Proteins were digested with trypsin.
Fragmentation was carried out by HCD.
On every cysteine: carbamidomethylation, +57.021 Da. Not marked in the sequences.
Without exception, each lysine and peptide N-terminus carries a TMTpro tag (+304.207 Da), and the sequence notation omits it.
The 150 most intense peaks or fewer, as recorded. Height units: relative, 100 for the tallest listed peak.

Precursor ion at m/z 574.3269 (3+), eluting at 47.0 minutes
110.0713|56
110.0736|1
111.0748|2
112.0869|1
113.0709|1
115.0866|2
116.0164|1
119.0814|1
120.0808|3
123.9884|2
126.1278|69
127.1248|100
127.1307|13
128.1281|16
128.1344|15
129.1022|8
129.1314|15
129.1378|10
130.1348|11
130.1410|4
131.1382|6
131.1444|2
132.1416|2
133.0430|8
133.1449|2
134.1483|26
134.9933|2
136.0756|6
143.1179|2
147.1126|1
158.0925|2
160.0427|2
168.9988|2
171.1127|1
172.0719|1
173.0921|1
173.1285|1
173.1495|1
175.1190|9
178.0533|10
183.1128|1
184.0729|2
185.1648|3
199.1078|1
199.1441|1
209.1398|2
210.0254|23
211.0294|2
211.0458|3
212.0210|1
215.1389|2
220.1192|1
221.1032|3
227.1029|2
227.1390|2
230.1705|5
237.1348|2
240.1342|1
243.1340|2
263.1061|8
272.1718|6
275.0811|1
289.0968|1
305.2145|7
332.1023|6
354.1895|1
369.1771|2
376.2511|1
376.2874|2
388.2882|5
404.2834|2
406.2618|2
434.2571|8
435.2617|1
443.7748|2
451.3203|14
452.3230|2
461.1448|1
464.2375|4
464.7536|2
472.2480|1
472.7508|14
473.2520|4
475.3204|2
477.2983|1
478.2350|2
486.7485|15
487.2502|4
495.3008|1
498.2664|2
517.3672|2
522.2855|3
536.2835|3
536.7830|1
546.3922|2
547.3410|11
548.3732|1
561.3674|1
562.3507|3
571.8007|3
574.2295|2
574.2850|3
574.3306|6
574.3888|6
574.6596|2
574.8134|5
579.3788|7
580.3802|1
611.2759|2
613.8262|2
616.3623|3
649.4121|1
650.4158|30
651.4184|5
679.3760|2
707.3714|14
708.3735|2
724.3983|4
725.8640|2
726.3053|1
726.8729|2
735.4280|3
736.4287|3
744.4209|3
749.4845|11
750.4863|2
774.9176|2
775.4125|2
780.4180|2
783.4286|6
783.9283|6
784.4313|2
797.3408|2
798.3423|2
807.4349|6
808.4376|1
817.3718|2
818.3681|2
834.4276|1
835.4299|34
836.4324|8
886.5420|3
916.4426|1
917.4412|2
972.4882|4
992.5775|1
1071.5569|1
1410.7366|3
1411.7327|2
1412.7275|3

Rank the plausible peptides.
EICQHVAQK [firm]

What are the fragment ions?
110.0713: imm H, 111.0748: imm H isotope, 126.1278: reporter ion, 127.1248: reporter ion, 127.1307: reporter ion, 128.1281: reporter ion, 128.1344: reporter ion, 129.1314: reporter ion, 129.1378: reporter ion, 130.1348: reporter ion, 130.1410: reporter ion, 131.1382: reporter ion, 131.1444: reporter ion, 132.1416: reporter ion, 133.0430: imm C(cam), 133.1449: reporter ion, 134.1483: reporter ion, 143.1179: VA-CO internal, 171.1127: VA internal, 209.1398: HV-CO internal, 237.1348: HV internal, 289.0968: CQ internal, 305.2145: tag ion, 406.2618: a1, 434.2571: b1, 435.2617: b1 isotope, 443.7748: y5++, 451.3203: y1, 452.3230: y1 isotope, 478.2350: b5-NH3++, 486.7485: b5++, 487.2502: b5++ isotope, 536.2835: b6++, 536.7830: b6++ isotope, 547.3410: b2, 561.3674: y2-H2O, 562.3507: y2-NH3, 571.8007: b7++, 574.3306: precursor+++, 574.6596: precursor+++ isotope, 579.3788: y2, 580.3802: y2 isotope, 650.4158: y3, 651.4184: y3 isotope, 679.3760: a3, 707.3714: b3, 708.3735: b3 isotope, 749.4845: y4, 750.4863: y4 isotope, 807.4349: a4, 808.4376: a4 isotope, 835.4299: b4, 836.4324: b4 isotope, 886.5420: y5, 972.4882: b5, 1071.5569: b6

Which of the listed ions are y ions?
y1, y2, y3, y4 and y5.

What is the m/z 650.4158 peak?
Peak at m/z 650.4158, assigned y3: the last 3 residues (AQK), charge 1+.

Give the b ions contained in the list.
b1, b2, b3, b4, b5, b6 and b7.